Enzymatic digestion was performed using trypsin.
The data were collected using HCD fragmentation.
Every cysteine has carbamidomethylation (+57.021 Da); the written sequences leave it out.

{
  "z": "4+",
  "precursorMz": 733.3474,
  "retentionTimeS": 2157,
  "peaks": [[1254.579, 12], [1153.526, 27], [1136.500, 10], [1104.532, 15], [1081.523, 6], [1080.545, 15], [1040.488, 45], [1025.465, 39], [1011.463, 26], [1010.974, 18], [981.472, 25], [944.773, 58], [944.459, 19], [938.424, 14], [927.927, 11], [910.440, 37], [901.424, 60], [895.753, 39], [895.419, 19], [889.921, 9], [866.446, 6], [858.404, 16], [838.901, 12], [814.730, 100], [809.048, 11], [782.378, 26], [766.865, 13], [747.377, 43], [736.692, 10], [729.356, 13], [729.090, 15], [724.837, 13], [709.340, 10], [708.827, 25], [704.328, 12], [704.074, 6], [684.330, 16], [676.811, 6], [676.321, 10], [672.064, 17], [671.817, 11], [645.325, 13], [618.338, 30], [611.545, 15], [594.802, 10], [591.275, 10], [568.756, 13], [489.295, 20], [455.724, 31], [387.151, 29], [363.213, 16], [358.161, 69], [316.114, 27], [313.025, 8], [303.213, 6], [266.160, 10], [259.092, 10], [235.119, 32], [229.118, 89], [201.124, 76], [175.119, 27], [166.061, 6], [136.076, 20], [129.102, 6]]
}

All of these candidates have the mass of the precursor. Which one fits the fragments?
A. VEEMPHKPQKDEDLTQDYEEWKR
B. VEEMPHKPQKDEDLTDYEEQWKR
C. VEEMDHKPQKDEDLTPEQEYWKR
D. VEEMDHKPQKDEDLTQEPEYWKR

A, sequence VEEMPHKPQKDEDLTQDYEEWKR. Matched ions (b and y): 24 for A, 18 for B, 9 for C and 8 for D.

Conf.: 99%
Peak annotations: 136.076 imm(Y), 175.119 y1+, 201.124 a2+, 229.118 b2+, 235.119 int(PH), 259.092 int(EE), 266.160 int(HK), 303.213 y2+, 358.161 b3+, 363.213 int(PHK), 455.724 y6++, 489.295 y3+, 568.756 y8-NH3++, 618.338 y4+, 676.321 y21++++, 684.330 y10++, 724.837 b12++, 729.090 prec-NH3++++, 729.356 y5-H2O+, 736.692 y17+++, 747.377 y5+, 782.378 y18+++, 814.730 y19+++, 838.901 b14++, 858.404 y20+++, 901.424 y21+++, 910.440 y6+, 927.927 y14++, 944.459 b16-H2O++, 1010.974 b17++, 1025.465 y7+, 1040.488 y16++, 1104.532 y17++, 1136.500 y8-NH3+, 1153.526 y8+, 1254.579 y9+